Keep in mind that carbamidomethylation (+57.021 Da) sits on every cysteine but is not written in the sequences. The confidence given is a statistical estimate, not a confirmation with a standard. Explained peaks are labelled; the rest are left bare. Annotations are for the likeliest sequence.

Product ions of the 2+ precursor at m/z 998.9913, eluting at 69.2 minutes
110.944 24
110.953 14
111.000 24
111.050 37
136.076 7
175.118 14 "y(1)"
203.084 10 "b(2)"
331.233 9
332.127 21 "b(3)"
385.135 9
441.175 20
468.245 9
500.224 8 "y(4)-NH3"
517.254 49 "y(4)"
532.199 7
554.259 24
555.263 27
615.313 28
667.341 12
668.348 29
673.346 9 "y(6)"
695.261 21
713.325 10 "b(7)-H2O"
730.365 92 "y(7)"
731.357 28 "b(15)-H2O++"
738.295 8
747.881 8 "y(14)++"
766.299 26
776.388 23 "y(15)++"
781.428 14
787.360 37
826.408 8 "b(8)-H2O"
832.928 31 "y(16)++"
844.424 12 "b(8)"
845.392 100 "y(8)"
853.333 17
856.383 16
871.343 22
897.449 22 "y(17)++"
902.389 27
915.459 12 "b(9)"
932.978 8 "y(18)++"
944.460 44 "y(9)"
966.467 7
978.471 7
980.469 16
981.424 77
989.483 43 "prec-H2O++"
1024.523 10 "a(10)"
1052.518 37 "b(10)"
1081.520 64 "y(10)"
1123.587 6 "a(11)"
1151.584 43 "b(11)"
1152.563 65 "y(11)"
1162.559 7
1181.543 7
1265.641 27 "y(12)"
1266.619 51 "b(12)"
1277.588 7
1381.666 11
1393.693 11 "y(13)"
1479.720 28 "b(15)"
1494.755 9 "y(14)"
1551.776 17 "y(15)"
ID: MAELGTQLAHVDGGVPNMR via the M+1 peak
Match confidence: 90%
Modified residues: none | Calculated monoisotopic mass: 1994.9666 Da | Explained intensity: 60% | Bonds covered: 15 of 18 | Residues whose order the peaks leave open: G14-V15, P16-M18

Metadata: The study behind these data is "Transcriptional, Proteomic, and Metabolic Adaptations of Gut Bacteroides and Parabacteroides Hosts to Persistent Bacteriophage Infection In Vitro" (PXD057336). Protease for the digest: trypsin. The mass spectrometer used was Orbitrap Exploris 480, with HCD as the fragmentation method.